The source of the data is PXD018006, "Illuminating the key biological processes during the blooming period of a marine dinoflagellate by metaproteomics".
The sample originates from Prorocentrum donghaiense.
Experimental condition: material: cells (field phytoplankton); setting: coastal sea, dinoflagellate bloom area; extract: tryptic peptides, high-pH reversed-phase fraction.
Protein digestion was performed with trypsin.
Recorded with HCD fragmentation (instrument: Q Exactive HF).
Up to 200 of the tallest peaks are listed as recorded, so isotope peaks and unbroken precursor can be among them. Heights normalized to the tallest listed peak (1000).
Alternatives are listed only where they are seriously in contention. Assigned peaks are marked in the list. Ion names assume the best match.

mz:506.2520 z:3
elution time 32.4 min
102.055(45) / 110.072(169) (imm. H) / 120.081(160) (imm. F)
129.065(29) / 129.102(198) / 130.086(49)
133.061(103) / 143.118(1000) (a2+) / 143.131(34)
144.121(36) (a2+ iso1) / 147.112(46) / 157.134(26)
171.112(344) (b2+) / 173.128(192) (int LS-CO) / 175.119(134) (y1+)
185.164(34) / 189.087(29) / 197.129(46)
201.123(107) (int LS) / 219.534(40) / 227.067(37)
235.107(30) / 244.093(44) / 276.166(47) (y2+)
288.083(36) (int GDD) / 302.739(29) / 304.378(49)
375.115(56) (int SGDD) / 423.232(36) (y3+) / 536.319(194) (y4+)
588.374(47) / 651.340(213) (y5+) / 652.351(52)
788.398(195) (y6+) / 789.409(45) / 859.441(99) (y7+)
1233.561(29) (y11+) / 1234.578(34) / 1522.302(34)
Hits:
- AVLSGDDAHDLFTR [99%]
Mods: none
Bond coverage: 9 of 13
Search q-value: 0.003
Termini: one end was not made by the enzyme
Order taken from the database: A1-V2, S4-D7